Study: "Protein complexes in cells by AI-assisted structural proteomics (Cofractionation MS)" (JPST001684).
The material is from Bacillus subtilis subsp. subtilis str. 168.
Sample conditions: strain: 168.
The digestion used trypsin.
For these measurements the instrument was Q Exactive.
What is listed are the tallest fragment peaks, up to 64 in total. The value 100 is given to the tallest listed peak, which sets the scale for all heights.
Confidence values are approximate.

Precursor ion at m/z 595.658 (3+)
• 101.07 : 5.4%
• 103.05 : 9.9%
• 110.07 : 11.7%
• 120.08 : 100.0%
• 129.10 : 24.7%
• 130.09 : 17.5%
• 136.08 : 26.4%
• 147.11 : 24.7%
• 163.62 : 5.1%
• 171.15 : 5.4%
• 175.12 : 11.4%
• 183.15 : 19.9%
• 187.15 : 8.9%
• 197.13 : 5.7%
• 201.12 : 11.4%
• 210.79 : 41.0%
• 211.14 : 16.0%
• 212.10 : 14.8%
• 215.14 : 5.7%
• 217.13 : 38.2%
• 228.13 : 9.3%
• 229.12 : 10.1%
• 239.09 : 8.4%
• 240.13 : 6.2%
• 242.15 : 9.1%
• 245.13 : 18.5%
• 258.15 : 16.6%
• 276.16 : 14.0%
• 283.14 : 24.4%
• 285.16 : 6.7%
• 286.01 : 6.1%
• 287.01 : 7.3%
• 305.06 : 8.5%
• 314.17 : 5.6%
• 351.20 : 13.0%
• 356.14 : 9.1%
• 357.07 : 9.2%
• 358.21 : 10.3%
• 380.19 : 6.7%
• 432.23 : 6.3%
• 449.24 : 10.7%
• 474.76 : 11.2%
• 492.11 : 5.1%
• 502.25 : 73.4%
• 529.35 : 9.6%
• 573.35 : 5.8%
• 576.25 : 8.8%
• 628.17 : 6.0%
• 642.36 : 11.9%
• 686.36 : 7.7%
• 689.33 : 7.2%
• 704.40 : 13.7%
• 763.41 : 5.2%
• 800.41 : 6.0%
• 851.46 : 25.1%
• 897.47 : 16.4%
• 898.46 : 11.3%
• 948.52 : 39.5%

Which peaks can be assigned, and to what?
  120.08 immonium F
  502.25 y4
  129.10 y1-H2O
  147.11 y1
  283.14 PNA internal
  130.09 y1-NH3
  258.15 y2-H2O
  897.47 y8
  276.16 y2
  642.36 b6
  449.24 y8^2
  358.21 FPI internal
  228.13 b2
  356.14 PEE internal
  285.16 b3
  432.23 b4
  800.41 y7
  101.07 immonium Q

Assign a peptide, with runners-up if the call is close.
VQGFPIFVPNALPEEK, 99%

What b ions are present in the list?
b2, b3, b4 and b6.

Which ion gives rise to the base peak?
m/z 120.08 is due to immonium F, that is, the immonium ion of phenylalanine.

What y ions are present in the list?
y1, y2, y4, y7 and y8.

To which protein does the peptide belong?
23S rRNA (uracil-C(5))-methyltransferase RlmCD (rlmCD, O31503), residues 30 to 45.